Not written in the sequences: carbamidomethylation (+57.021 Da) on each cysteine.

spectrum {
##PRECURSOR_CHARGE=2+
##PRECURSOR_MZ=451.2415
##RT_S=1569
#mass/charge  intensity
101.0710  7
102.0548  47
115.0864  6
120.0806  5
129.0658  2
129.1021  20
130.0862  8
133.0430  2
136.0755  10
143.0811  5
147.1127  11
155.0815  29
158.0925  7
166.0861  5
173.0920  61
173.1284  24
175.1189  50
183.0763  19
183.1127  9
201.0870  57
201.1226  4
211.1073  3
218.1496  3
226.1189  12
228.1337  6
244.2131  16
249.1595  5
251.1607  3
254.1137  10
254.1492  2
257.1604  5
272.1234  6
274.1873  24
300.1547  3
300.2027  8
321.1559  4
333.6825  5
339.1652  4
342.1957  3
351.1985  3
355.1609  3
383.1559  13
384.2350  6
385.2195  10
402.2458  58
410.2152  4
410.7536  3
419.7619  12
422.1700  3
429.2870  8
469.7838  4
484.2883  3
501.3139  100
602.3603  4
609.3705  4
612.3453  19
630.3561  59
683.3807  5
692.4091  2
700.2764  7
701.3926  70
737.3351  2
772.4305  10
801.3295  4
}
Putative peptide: EAAEVQVR
Confidence: 99%
Molecular formula: C37H64N12O14 | Mass error: +2.2 ppm | Explained intensity: 73% | Bonds covered: 7 of 7 | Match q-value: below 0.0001 | Protein's organism: Entamoeba histolytica | Neutral mass: 900.468 Da
Assignments:
175.1189,y1
274.1873,y2
402.2458,y3
501.3139,y4
251.1607,y4^2
630.3561,y5
701.3926,y6
351.1985,y6^2
772.4305,y7
201.0870,b2
272.1234,b3
158.0925,y1-NH3
257.1604,y2-NH3
384.2350,y3-H2O
385.2195,y3-NH3
484.2883,y4-NH3
612.3453,y5-H2O
683.3807,y6-H2O
342.1957,y6-H2O^2
183.0763,b2-H2O
254.1137,b3-H2O
383.1559,b4-H2O
102.0548,a1
173.0920,a2
115.0864,int(AA-CO)
143.0811,int(AA)
228.1337,int(VQ)
300.1547,int(AEV)
101.0710,immonium Q

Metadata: Sample origin: Entamoeba histolytica HM-1:IMSS. Experimental condition: strain: HM-1:IMSS; material: trophozoites; genotype: HA-EhRacM overexpression; treatment: DSP crosslinking; medium: BIS medium; extract: anti-HA co-immunoprecipitation eluate. The digest was prepared with trypsin. Instrument used: Orbitrap Fusion Lumos.